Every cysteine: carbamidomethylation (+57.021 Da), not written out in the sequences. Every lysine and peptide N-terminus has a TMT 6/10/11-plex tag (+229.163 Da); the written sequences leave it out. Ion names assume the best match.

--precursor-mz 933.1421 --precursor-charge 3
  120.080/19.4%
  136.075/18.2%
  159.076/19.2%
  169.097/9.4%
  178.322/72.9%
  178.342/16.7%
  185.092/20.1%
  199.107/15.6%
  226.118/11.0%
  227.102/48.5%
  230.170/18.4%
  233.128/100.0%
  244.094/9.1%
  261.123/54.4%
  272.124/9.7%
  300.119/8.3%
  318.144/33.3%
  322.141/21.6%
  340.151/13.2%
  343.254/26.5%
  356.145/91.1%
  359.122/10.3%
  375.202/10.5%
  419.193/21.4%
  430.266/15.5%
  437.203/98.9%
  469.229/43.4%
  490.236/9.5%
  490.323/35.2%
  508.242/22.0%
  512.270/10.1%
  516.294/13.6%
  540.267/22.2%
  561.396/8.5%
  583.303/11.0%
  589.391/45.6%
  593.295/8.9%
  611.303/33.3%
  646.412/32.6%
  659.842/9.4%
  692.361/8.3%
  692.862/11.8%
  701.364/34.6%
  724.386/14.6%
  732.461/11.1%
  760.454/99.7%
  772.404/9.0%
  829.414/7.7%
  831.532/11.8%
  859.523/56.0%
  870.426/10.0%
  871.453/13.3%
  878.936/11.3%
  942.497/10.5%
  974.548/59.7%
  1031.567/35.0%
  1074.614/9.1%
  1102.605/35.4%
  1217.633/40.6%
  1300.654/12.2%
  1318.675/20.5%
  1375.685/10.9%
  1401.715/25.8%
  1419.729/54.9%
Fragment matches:
340.151 → y3 +YGT
437.203 → y4 +P
508.242 → y5 +A
343.254 → b1 +I
490.323 → b2 +F
589.391 → b3 +V
646.412 → b4 +G
760.454 → b5 +N
859.523 → b6 +V
974.548 → b7 +D
1031.567 → b8 +G
1102.605 → b9 +A
1217.633 → b10 +D
1318.675 → b11 +T
1419.729 → b12 +T
159.076 → y2-H2O
322.141 → y3-H2O
419.193 → y4-H2O
1401.715 → b12-H2O
561.396 → a3
732.461 → a5
831.532 → a6
1074.614 → a9
169.097 → int. AP
199.107 → int. TP
227.102 → int. PE
233.128 → int. PY-CO
244.094 → int. DGA
261.123 → int. PY
272.124 → int. VDG
318.144 → int. PYG
356.145 → int. PEE
359.122 → int. DGAD
469.229 → int. PEEL
540.267 → int. PEELA
611.303 → int. PEELAA
120.080 → imm(F)
136.075 → imm(Y)
230.170 → tag ion
Possible sequences:
1) IFVGNVDGADTTPEELAALFAPYGT (prob. 99%)
Modified residues: only the fixed ones; Monoisotopic mass: 2796.4061 Da; Mass error: -0.6 ppm; Explained intensity: 78%; Backbone bonds with an ion: 15 of 24; From protein: RNA-binding protein 14 (RBM14, Q96PK6); Measured neutral mass: 2796.404 Da; Cleavage: one end was not made by the enzyme

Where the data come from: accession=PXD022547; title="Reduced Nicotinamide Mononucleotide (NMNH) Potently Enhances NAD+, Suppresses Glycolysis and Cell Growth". This sample is of Homo sapiens origin. The protein sample was treated with trypsin for digestion. Run on Orbitrap Fusion Lumos, fragmented with HCD.